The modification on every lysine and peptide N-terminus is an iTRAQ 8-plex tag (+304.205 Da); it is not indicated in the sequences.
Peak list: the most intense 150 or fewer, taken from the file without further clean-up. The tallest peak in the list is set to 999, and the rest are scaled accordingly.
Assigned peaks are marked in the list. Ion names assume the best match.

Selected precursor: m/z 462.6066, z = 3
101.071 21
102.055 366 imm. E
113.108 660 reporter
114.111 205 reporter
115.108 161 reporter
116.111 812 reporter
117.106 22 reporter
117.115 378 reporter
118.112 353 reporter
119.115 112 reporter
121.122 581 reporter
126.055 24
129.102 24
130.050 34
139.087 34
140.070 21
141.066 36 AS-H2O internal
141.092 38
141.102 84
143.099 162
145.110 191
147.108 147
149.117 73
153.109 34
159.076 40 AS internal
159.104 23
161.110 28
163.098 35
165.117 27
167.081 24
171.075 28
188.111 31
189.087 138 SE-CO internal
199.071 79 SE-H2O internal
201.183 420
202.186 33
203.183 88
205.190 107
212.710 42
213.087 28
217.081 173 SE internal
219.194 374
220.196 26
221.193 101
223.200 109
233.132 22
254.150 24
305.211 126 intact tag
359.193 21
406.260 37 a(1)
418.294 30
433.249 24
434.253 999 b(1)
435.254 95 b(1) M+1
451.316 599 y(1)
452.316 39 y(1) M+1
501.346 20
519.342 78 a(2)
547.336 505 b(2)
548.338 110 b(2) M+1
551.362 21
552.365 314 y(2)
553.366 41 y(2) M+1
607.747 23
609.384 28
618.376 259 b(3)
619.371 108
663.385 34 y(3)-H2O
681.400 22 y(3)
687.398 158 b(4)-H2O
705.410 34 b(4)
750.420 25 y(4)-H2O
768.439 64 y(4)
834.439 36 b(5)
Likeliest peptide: ELASETK
Chance of being right: 99%
Monoisotopic mass: 1384.8023 Da; Error: -3.1 ppm; Residues the ladder does not order: none

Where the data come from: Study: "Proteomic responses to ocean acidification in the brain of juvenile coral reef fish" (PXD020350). Derived from Acanthochromis polyacanthus. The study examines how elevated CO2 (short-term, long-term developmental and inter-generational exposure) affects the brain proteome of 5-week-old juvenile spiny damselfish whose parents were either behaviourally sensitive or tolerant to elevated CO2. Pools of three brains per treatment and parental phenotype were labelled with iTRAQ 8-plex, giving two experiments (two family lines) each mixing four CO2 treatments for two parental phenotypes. Recorded for this sample: material: whole brain; time: juvenile, 5 weeks old; extract: protein, tryptic peptides, SCX fractionated; mixed channels: control and elevated CO2 (short-term, long-term, inter-generational) for sensitive and tolerant parental phenotypes. Digested with trypsin. Spectrometer: Q Exactive HF.